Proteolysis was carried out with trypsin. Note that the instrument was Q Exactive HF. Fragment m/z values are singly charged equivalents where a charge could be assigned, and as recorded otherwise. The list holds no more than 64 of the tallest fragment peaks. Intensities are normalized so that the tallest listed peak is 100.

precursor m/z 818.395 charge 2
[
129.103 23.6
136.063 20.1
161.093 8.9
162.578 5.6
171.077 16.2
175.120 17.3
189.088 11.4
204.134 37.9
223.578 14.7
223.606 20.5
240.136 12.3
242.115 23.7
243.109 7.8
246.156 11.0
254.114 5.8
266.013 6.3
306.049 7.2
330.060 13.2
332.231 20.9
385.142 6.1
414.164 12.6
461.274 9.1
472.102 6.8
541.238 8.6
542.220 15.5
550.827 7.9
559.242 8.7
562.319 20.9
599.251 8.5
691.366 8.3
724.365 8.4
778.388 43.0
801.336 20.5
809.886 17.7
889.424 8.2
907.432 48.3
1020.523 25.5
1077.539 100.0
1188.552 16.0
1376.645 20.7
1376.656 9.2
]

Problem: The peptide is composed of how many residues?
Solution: Length: 16 residues.

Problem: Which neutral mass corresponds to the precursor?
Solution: 1634.775 Da = 2 × (m/z − 1.00728).

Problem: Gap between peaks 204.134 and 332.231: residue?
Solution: The peaks are 128.097 apart, matching lysine (K) with residue mass 128.095.

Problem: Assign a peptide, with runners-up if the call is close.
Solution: TSAGNQGIESETEKGK
Estimated probability: 99%

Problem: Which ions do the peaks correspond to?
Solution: y1-H2O (129.103) | a2 (161.093) | b2-H2O (171.077) | b2 (189.088) | y2 (204.134) | b3-H2O (242.115) | internal-NQ (243.109) | y3 (332.231) | b5-NH3 (414.164) | y4 (461.274) | b6-H2O (541.238) | b6-NH3 (542.220) | b6 (559.242) | y5 (562.319) | b7-NH3 (599.251) | y6 (691.366) | y14++ (724.365) | y7 (778.388) | precursor-NH3++ (809.886) | y8-H2O (889.424) | y8 (907.432) | y9 (1020.523) | y10 (1077.539) | y11-NH3 (1188.552) | y13 (1376.656)

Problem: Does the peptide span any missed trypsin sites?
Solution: 1 missed: after K14.

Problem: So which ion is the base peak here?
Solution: At m/z 1077.539: y10, corresponding to the last 10 residues (GIESETEKGK), charge 1+.

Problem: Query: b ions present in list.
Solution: b2 and b6.

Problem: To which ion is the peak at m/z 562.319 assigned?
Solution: m/z 562.319 is due to y5, that is, the last 5 residues (TEKGK), charge 1+.